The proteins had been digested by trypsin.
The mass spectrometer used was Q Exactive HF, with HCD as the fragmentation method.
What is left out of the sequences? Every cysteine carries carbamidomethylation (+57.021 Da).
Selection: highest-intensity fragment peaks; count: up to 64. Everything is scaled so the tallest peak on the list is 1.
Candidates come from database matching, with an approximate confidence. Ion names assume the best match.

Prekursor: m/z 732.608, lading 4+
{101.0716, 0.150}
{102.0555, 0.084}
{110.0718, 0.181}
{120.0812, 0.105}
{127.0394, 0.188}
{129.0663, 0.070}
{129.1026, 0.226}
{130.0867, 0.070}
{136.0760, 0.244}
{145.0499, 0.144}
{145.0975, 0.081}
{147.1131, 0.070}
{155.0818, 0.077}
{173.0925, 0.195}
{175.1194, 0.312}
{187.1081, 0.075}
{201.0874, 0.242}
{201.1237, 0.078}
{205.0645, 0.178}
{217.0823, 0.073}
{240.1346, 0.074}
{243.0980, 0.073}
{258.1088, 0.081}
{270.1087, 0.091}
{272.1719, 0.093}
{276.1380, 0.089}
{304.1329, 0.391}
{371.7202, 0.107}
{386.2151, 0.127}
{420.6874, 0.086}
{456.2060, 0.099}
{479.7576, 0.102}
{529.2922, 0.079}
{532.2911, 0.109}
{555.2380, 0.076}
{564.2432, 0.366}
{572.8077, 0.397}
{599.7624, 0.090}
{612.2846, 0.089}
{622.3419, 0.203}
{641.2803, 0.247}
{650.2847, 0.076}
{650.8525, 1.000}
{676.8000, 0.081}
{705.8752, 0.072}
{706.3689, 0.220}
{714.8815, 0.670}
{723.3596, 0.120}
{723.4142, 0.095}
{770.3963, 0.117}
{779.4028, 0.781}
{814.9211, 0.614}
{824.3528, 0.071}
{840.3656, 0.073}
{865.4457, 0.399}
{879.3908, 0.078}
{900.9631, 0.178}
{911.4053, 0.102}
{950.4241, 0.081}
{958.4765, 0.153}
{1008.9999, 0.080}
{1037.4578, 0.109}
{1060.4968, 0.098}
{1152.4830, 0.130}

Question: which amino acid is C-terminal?
Arginine, i.e. R.

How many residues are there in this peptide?
Number of residues: 29.

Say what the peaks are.
175.1194 is y1+ +R; 386.2151 is y4+ +PGG; 371.7202 is y7++ +TRV; 479.7576 is y9++ +SE; 529.2922 is y10++ +V; 572.8077 is y11++ +S; 622.3419 is y12++ +V; 650.8525 is y13++ +G; 714.8815 is y14++ +Q; 779.4028 is y15++ +E; 814.9211 is y16++ +A; 865.4457 is y17++ +T; 900.9631 is y18++ +A; 958.4765 is y19++ +D; 1008.9999 is y20++ +T; 205.0645 is b2+ +M[+15.9949]G; 304.1329 is b3+ +V; 840.3656 is b8+; 420.6874 is b8++; 911.4053 is b9+ +A; 456.2060 is b9++; 564.2432 is b11++ +TD; 599.7624 is b12++ +A; 650.2847 is b13++ +T; 705.8752 is y14-H2O++; 706.3689 is y14-NH3++; 770.3963 is y15-H2O++; 240.1346 is b3-CH4SO+; 555.2380 is b11-H2O++; 641.2803 is b13-H2O++; 676.8000 is b14-H2O++; 276.1380 is a3+; 145.0975 is internal-AT-CO; 155.0818 is internal-PG; 173.0925 is internal-AT; 187.1081 is internal-VS; 201.0874 is internal-AE; 217.0823 is internal-TD; 258.1088 is internal-EQ; 101.0716 is immonium Q; 102.0555 is immonium E; 110.0718 is immonium H

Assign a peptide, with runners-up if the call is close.
1) M[+15.9949]GVVGHDQATDATAEQGVSVSETRVPGGR, 99%

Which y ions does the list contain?
y1, y4, y7, y9, y10, y11, y12, y13, y14, y15, y16, y17, y18, y19 and y20.

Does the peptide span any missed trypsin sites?
Uncut after R24; total 1.

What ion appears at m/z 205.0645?
m/z 205.0645 represents b2+, namely the first 2 residues (MG), charge 1+.

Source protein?
SMP domain-containing protein (CFC21_051088, A0A9R1G6V2, Triticum aestivum), residues 86 to 114; it is shared, with other genes numbering 1.